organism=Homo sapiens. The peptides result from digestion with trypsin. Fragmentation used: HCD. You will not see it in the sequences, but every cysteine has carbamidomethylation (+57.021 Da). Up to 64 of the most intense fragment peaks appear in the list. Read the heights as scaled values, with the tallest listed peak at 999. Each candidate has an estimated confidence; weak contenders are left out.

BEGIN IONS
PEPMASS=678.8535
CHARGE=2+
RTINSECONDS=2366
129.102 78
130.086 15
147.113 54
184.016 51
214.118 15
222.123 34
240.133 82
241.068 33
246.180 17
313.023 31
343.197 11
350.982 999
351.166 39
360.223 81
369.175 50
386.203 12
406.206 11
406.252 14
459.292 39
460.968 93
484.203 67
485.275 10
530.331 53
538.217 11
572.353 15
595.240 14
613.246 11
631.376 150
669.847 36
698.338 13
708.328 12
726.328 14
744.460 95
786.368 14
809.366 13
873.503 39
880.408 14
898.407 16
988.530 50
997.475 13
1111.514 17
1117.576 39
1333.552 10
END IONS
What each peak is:
* 147.113 = y1 +K
* 246.180 = y2 +V
* 360.223 = y3 +N
* 459.292 = y4 +V
* 530.331 = y5 +A
* 631.376 = y6 +T
* 744.460 = y7 +L
* 873.503 = y8 +E
* 988.530 = y9 +D
* 1117.576 = y10 +E
* 240.133 = b2 +(-17.03)-QK
* 369.175 = b3 +E
* 484.203 = b4 +D
* 613.246 = b5 +E
* 726.328 = b6 +L
* 898.407 = b8 +TA
* 997.475 = b9 +V
* 1111.514 = b10 +N
* 129.102 = y1-H2O
* 130.086 = y1-NH3
* 343.197 = y3-NH3
* 222.123 = b2-H2O
* 351.166 = b3-H2O
* 595.240 = b5-H2O
* 809.366 = b7-H2O
* 880.408 = b8-H2O
* 698.338 = a6
* 669.847 = precursor-H2O 2+
* 214.118 = VN internal
* 386.203 = TAVN internal
Peptide candidates:
1) (-17.03)-QKEDELTAVNVK [0.99]
PTMs: cyclisation to pyroglutamate on the N-terminus
Theoretical neutral mass: 1355.6933 Da
Matched intensity: 48%
Protein: Mediator of RNA polymerase II transcription subunit 12-like protein (MED12L, Q86YW9)
Species: Homo sapiens
Measured neutral mass: 1355.692 Da